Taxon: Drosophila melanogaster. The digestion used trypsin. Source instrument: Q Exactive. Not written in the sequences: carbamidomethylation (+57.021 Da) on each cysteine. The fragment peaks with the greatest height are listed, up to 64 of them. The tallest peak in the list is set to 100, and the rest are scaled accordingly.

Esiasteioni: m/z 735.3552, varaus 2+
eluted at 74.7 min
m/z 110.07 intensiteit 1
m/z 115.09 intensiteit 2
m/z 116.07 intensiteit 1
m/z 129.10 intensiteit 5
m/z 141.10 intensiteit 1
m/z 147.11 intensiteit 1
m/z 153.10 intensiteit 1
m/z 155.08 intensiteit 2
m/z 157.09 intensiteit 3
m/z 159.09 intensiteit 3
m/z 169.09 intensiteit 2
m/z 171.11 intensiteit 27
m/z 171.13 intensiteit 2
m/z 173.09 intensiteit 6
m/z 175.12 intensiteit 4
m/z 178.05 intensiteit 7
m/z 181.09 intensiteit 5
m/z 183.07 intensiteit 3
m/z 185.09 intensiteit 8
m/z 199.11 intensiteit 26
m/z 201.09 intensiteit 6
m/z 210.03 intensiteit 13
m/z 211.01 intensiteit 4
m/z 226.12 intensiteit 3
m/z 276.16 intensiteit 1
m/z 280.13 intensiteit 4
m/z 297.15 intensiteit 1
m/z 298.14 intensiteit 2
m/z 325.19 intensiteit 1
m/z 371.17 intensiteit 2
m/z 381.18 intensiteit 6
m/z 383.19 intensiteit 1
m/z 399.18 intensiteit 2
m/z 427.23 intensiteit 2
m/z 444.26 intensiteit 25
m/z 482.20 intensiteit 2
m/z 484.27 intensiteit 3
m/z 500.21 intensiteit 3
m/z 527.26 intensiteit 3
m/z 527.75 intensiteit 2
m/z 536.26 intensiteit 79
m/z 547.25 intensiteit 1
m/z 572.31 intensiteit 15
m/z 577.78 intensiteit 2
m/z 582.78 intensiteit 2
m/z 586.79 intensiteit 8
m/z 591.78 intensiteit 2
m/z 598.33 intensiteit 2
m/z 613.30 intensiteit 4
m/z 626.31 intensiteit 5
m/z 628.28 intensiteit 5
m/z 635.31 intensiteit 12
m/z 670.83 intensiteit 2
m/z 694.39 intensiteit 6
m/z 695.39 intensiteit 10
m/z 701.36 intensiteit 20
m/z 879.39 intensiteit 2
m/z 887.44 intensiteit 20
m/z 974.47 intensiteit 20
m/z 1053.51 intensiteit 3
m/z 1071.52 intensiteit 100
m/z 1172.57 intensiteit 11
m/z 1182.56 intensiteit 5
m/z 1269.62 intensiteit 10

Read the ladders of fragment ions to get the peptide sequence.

A precursor at m/z 735.3552 with charge 2+ means a neutral mass of 1468.696 Da.

Series: y; read from: C-terminus; start: water plus a proton (19.018):
y1 175.12: +156.10 = R
y2 276.16: +101.04 = T
y4 444.26: +168.10 = possibly A + P (order not shown)
y5 572.31: +128.05 = Q
y6 701.36: +129.05 = E
y7 887.44: +186.08 = W
y8 974.47: +87.03 = S
y9 1071.52: +97.05 = P
y10 1172.57: +101.05 = T
y11 1269.62: +97.05 = P
Beyond the last y ion, up to the whole peptide (MH+): 200.08 = possibly A + E (order not shown)

b ladder (N-terminus first), start = proton (1.007):
b2 201.09: +200.08 = possibly A + E (order not shown)
b3 298.14: +97.05 = P
b4 399.18: +101.04 = T

Reading, N- to C-terminus: [gap 200.08]PTPSWEQ[gap 168.10]TR (unresolved stretches are given as masses).

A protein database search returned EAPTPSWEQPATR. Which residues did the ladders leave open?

200.08: EA, 200.080 by calculation
168.10: PA, 168.090 by calculation
Its calculated mass is 1468.695 Da, and the precursor gives 1468.696.

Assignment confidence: 99%
Matched peaks: y_9 1071.52 | y_9++ 536.26 | internal-PT 199.11 | y_4 444.26 | y_6 701.36 | y_8 974.47 | y_7 887.44 | y_5 572.31 | y_11++ 635.31 | y_10 1172.57 | y_11 1269.62 | y_10++ 586.79 | b_4-H2O 381.18 | b_2 201.09 | a_2 173.09 | internal-PSWEQ 628.28 | y_11-H2O++ 626.31 | y_1 175.12 | b_3-H2O 280.13 | internal-PSWE 500.21 | b_2-H2O 183.07 | y_9-H2O++ 527.26 | y_9-H2O 1053.51 | internal-PSW 371.17 | y_12++ 670.83 | b_4 399.18 | b_3 298.14 | y_4-NH3 427.23 | y_10-H2O++ 577.78 | y_9-NH3++ 527.75 | internal-PTPS 383.19 | y_2 276.16 | internal-QPA 297.15